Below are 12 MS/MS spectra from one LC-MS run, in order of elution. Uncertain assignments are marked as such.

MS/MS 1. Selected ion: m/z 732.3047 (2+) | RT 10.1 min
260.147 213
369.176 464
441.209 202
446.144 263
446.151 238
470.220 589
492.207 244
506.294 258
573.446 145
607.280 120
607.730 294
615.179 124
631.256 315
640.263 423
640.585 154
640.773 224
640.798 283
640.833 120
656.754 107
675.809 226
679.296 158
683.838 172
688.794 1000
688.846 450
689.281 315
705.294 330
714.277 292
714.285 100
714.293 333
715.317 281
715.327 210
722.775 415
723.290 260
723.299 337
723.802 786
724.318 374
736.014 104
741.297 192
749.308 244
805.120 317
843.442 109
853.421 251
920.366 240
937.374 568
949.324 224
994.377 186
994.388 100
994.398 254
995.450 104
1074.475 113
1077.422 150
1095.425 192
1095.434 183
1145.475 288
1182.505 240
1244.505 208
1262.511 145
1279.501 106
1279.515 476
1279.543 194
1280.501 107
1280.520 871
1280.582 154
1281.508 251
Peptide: SPPSTGSTY(ph)GSSQK
Conf.: probable, 85%
Other possibilities: n/a
Matched intensity: 33% | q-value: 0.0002 | Source protein: Thyroid hormone receptor-associated protein 3 (THRAP3, Q9Y2W1) | Taxon: Homo sapiens
Annotation: 688.794 (y13^2+); 723.802 (precursor-17^2+); 470.220 (b5); 937.374 (y8); 1279.515 (y12); 369.176 (b4); 640.263 (y12^2+); 723.299 (precursor-18^2+); 631.256 (y12-18^2+); 715.327 (b8); 1095.434 (y10); 1077.422 (y10-18); 1262.511 (y12-17); 994.388 (y9)

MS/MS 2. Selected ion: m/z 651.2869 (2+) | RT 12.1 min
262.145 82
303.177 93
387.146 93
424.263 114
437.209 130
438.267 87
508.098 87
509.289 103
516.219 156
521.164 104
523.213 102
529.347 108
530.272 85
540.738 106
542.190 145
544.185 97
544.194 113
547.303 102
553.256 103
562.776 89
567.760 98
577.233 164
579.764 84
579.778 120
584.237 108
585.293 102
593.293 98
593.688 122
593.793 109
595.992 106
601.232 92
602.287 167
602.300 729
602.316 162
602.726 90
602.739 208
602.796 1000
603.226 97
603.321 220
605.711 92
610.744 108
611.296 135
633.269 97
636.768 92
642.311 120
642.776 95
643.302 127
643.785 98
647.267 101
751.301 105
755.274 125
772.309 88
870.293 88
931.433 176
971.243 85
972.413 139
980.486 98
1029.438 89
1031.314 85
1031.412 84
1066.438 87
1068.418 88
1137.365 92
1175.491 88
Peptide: GSKGS(ph)EEDVVSK
Conf.: probable, 85%
Other possibilities: n/a
Matched intensity: 18% | Source protein: ORC ubiquitin ligase 1 (OBI1, Q5W0B1) | Taxon: Homo sapiens
Annotation: 602.300 (precursor-98^2+); 931.433 (y9-98); 755.274 (b7); 547.303 (y5); 642.776 (precursor-17^2+); 772.309 (b8-98); 870.293 (b8); 1068.418 (b10); 530.272 (y5-17)

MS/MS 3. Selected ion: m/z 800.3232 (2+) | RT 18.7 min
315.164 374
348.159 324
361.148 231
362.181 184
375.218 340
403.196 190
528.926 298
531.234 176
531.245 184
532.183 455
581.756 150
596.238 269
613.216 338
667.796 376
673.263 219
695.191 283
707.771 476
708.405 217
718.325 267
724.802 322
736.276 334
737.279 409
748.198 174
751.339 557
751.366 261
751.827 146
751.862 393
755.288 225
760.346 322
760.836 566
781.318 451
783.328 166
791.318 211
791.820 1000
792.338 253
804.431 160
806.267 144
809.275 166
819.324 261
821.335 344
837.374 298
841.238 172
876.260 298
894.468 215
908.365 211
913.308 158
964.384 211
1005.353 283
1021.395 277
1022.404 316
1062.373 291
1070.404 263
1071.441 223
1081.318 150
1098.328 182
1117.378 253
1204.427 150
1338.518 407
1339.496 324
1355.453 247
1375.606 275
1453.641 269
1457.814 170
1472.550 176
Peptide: KGESEC(cam)QY(ph)YIDK
Conf.: uncertain, 60%
Other possibilities: KGESEC(cam)QYY(ph)IDK (uncertain, 40%)
Source protein: Neuroepithelial cell-transforming gene 1 protein (NET1, Q7Z628) | Taxon: Homo sapiens
Annotation, taking the likeliest candidate: 791.820 (precursor-17^2+); 751.339 (precursor-98^2+); 707.771 (y10^2+); 781.318 (y5); 1338.518 (b10); 315.164 (b3); 375.218 (y3); 613.216 (b9^2+); 736.276 (y11^2+); 1062.373 (b8); 695.191 (C(cam)QY(ph)Y internal); 819.324 (b7); 673.263 (b6-18); 791.318 (precursor-18^2+); 531.245 (b5)

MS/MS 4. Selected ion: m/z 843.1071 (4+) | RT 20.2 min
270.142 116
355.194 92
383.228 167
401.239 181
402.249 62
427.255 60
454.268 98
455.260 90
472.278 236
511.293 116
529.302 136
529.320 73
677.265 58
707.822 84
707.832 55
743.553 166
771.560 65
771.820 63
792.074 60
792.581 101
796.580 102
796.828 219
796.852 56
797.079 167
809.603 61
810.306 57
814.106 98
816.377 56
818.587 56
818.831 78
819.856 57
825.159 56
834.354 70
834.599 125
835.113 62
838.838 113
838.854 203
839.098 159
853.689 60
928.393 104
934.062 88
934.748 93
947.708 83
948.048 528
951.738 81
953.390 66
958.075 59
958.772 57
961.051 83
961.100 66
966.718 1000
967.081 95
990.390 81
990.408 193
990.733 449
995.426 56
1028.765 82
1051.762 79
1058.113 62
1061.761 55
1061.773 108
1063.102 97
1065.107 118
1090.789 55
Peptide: VSTLAGPSS(ph)DDENEEESKPEKEDEPQEDAK
Conf.: uncertain, 40%
Other possibilities: VSTLAGPS(ph)SDDENEEESKPEKEDEPQEDAK (outside chance, 25%); VSTLAGPSSDDENEEES(ph)KPEKEDEPQEDAK (outside chance, 20%)
Source protein: E3 ubiquitin-protein ligase HECTD1 (HECTD1, Q9ULT8) | Taxon: Homo sapiens
Annotation, taking the likeliest candidate: 966.718 (y25^3+); 472.278 (b5); 796.828 (y28^4+ M+1); 838.854 (precursor-17^4+); 401.239 (b4); 383.228 (b4-18); 797.079 (y28^4+ M+2); 839.098 (precursor-17^4+ M+1); 529.302 (b6); 511.293 (b6-18); 270.142 (b3-18); 1061.773 (y28^3+); 796.580 (y28^4+); 454.268 (b5-18); 707.822 (y12^2+); 947.708 (y24^3+); 990.390 (y26^3+); 816.377 (y7); 995.426 (b10); 1090.789 (y29^3+)

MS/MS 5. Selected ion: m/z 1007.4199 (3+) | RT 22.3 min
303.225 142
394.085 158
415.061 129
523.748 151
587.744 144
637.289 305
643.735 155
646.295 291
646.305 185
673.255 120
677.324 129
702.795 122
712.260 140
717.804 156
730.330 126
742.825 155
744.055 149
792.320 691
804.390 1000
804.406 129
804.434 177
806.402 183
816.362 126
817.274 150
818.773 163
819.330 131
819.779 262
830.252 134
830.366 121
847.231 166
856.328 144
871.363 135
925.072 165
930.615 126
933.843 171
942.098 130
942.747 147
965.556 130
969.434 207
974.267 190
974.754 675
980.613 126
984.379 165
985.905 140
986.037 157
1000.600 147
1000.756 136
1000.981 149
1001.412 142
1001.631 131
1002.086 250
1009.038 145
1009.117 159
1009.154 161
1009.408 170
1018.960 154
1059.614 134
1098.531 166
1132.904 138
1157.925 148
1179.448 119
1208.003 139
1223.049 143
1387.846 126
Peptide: RGPNYTSGYGTNSELSNPS(ph)ETES(ph)ERK
Conf.: outside chance, 10%
Other possibilities: RGPNYTSGYGTNSELSNPSET(ph)ES(ph)ERK (outside chance, 5%); RGPNYTSGYGTNSELSNPS(ph)ET(ph)ESERK (outside chance, 5%); RGPNY(ph)TSGY(ph)GTNSELSNPSETESERK (outside chance, 5%)
Annotation, taking the likeliest candidate: 974.754 (precursor-98^3+); 933.843 (y15^2+); 984.379 (y16^2+); 742.825 (b14^2+); 1157.925 (y20-17^2+); 1001.412 (precursor-18^3+); 712.260 (y11^2+); 816.362 (b8-17)

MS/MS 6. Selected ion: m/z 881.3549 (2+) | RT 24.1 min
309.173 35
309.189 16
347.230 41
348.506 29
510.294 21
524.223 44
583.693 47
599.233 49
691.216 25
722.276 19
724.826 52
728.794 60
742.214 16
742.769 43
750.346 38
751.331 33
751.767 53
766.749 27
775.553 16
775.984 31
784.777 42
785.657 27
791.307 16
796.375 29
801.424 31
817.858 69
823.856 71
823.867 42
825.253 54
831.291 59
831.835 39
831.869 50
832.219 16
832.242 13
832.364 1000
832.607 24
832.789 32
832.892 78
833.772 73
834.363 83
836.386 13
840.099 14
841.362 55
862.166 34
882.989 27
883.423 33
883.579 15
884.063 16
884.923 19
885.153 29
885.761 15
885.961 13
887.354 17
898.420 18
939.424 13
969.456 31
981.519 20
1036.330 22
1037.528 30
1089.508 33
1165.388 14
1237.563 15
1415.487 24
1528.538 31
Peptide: RLSS(ph)S(ph)ESEESYLSK
Conf.: uncertain, 45%
Other possibilities: RLS(ph)SS(ph)ESEESYLSK (outside chance, 35%); RLSS(ph)SES(ph)EESYLSK (outside chance, 10%); RLS(ph)S(ph)SESEESYLSK (outside chance, 5%)
Source protein: Remodeling and spacing factor 1 (RSF1, Q96T23) | Taxon: Homo sapiens
Annotation, taking the likeliest candidate: 832.364 (precursor-98^2+); 524.223 (b4); 347.230 (y3); 1528.538 (b12); 691.216 (b5); 1415.487 (b11); 1036.330 (b8); 510.294 (y4); 722.276 (b6-98); 1165.388 (b9)

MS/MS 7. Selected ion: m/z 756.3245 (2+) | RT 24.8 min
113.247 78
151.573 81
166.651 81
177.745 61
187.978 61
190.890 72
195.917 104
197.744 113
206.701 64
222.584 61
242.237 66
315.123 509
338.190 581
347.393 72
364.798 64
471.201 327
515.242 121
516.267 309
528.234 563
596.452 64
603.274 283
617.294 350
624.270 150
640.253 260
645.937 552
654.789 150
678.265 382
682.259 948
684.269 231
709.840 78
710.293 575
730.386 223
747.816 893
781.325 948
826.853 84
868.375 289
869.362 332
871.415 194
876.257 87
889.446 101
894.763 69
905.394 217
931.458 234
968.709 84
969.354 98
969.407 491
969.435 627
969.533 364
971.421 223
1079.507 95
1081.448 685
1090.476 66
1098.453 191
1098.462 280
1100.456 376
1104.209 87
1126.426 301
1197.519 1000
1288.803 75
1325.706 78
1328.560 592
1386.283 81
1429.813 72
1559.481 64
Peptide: GQEVETSVTY(ph)YR
Conf.: favoured, 80%
Other possibilities: GQEVETSVTYY(ph)R (outside chance, 15%)
Source protein: Cytochrome b5 type B (CYB5B, O43169) | Taxon: Homo sapiens
Annotation, taking the likeliest candidate: 1197.519 (y9); 682.259 (y4); 781.325 (y5); 747.816 (precursor-17^2+); 969.407 (y7); 1098.453 (y8)

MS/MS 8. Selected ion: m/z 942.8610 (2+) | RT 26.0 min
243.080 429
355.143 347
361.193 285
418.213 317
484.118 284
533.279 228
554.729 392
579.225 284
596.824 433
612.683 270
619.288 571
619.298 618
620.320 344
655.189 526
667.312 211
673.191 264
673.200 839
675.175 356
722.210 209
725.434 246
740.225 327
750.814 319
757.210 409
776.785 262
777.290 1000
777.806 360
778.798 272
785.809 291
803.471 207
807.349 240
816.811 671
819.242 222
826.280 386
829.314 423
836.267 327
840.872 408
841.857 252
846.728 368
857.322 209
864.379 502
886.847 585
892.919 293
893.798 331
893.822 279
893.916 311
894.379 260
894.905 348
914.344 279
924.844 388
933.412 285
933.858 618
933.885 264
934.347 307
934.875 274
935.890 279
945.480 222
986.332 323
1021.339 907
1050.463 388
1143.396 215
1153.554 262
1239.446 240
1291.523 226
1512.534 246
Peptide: GGGGSGGY(ph)YGQGGMSGGGWR
Conf.: probable, 90%
Other possibilities: n/a
Matched intensity: 29% | Source protein: Heterogeneous nuclear ribonucleoprotein H3 (HNRNPH3, P31942) | Taxon: Homo sapiens
Annotation: 1021.339 (b11); 673.200 (b8); 619.298 (y6); 933.858 (precursor-18^2+); 655.189 (b8-18); 864.379 (y9); 355.143 (b6-18); 836.267 (b9); 418.213 (y3); 934.347 (precursor-17^2+); 361.193 (y2); 914.344 (y19^2+); 776.785 (y15-17^2+); 807.349 (y8); 857.322 (y17^2+)

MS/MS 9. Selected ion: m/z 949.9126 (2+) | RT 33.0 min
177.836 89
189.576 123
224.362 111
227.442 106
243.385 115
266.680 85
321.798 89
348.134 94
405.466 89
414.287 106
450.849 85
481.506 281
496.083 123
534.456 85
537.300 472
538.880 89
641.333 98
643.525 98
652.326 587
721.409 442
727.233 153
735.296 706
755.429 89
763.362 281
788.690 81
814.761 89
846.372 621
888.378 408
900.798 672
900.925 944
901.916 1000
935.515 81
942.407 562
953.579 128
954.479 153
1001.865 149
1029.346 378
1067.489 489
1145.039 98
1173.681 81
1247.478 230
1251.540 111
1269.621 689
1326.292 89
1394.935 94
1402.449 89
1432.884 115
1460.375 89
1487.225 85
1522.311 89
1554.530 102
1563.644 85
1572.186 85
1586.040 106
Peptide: (pyro)-QPSKLDEDDSC(cam)SLLT(ph)K
Conf.: favoured, 65%
Other possibilities: (pyro)-QPSKLDEDDSC(cam)S(ph)LLTK (outside chance, 20%)
Source protein: Claspin (CLSPN, Q9HAW4) | Taxon: Homo sapiens
Annotation, taking the likeliest candidate: 652.326 (b6); 537.300 (b5); 888.378 (y7); 763.362 (b7-18); 1247.478 (y10)

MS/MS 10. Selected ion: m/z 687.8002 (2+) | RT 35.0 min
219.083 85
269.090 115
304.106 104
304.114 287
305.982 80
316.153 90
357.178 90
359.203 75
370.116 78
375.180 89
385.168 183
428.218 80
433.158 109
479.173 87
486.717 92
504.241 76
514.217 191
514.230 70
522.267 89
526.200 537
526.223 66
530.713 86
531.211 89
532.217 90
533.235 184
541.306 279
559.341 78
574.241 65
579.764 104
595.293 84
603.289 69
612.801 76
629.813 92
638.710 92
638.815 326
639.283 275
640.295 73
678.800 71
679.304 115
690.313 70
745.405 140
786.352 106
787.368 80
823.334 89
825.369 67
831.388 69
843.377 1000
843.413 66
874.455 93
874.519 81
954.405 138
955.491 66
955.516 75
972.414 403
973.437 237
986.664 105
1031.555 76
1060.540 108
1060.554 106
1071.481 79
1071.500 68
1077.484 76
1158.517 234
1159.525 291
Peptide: SESVEGFLS(ph)PSR
Conf.: probable, 85%
Other possibilities: SESVEGFLSPS(ph)R (outside chance, 10%)
Matched intensity: 62% | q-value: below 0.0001 | Source protein: Calmodulin-regulated spectrin-associated protein 2 (CAMSAP2, Q08AD1) | Taxon: Homo sapiens
Annotation, taking the likeliest candidate: 843.377 (y7); 526.200 (y4); 972.414 (y8); 638.815 (precursor-98^2+); 1159.525 (y10 M+1); 304.114 (b3); 541.306 (y5-98); 639.283 (y5); 1158.517 (y10); 514.217 (b5-18); 385.168 (b4-18); 745.405 (y7-98); 954.405 (y8-18); 679.304 (precursor-18^2+ M+1); 1060.540 (y10-98); 786.352 (y6); 579.764 (y10^2+); 874.455 (y8-98); 486.717 (y8^2+); 532.217 (b5); 595.293 (y11-98^2+); 428.218 (y4-98); 1071.481 (y9); 359.203 (y3); 678.800 (precursor-18^2+); 831.388 (b8-18); 825.369 (y7-18)

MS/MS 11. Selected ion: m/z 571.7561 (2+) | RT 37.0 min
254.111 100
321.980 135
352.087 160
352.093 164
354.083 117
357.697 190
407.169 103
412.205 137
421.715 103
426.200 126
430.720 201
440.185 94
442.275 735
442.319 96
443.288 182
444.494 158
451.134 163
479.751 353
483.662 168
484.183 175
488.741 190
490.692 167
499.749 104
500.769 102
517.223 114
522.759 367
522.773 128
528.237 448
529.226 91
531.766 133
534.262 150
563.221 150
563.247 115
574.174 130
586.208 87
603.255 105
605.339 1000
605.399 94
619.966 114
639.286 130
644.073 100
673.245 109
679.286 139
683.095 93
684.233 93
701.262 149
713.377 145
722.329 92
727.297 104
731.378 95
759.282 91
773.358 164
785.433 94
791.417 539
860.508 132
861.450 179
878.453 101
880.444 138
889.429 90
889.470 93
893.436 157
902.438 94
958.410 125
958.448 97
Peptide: SPS(ph)WYGIPR
Conf.: favoured, 80%
Other possibilities: S(ph)PSWYGIPR (outside chance, 20%)
Source protein: General transcription factor II-I (GTF2I, P78347) | Taxon: Homo sapiens
Annotation, taking the likeliest candidate: 605.339 (y5); 442.275 (y4); 791.417 (y6); 528.237 (y8^2+); 430.720 (y7-98^2+); 352.093 (b3); 773.358 (b7-98); 451.134 (PS(ph)W internal); 958.410 (y7); 603.255 (b5-98); 407.169 (WYG internal); 254.111 (b3-98)

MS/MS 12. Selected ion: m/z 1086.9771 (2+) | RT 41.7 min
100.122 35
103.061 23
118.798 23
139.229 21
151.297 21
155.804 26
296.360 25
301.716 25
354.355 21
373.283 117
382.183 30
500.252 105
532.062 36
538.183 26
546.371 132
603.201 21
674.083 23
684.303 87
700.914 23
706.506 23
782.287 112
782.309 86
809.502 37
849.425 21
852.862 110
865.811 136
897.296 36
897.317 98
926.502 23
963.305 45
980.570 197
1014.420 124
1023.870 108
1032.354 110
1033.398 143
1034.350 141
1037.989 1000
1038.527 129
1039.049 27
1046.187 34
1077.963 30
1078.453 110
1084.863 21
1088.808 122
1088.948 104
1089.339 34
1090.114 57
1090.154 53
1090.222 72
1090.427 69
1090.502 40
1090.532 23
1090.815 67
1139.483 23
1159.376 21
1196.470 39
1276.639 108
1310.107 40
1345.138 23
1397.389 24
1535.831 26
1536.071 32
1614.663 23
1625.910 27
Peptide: RGTGQS(ph)DDSDIWDDTALIK
Conf.: uncertain, 55%
Other possibilities: n/a
Annotation: 1037.989 (precursor-98^2+); 373.283 (y3); 782.287 (b7); 1078.453 (precursor-17^2+); 1276.639 (y11); 500.252 (b5); 897.317 (b8); 684.303 (b7-98); 1077.963 (precursor-18^2+)

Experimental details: Sample species: Homo sapiens. Sample details: strain: HEK293T; material: cell lysate; extract: TiO2 phosphopeptide enrichment. Protease for the digest: trypsin.